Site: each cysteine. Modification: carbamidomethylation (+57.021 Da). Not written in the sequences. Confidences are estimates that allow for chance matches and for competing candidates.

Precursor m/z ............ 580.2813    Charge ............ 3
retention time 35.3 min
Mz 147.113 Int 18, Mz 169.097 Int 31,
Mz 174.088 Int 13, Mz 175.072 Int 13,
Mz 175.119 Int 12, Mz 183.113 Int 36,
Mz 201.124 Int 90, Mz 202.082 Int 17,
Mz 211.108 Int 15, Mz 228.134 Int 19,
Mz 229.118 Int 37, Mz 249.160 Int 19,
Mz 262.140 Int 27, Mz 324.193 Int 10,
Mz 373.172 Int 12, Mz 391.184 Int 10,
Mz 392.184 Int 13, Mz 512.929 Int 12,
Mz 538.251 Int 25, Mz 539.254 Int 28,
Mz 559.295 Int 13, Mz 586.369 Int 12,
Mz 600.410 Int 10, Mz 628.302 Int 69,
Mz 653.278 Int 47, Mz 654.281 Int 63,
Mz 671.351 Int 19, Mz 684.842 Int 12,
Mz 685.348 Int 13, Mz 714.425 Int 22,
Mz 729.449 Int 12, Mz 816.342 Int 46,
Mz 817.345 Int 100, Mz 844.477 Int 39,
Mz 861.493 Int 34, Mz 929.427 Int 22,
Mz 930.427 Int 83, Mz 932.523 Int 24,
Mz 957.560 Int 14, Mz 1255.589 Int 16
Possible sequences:
1. DSPAIPDDEKYSFVR	90%
PTMs: none
Precursor error: +0.6 ppm
Intensity explained: 15%
Bond coverage: 5 of 14
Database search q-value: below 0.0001
Stretches of unproven order: D1-S2, P3-A4, P6-K10, Y11-V14
Ion assignments: y1 175.119, y5 671.351, y10 1255.589, y10++ 628.302, y11++ 684.842, y13+++ 512.929, a2 175.072, y11++ M+1 685.348
Probable second peptide in the scan: EVLYDFEDK (2+, m/z 579.27): y1 147.113, b2 229.118, y2 262.140, y3 391.184, y4 538.251, y5 653.278, y6 816.342, y7 929.427

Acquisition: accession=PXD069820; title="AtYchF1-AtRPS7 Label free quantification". Sample from Arabidopsis thaliana. Recorded for this sample: material: whole seedlings; time: 11 days old. For digestion, trypsin was used. MS/MS on Orbitrap Fusion Lumos, fragmentation by HCD.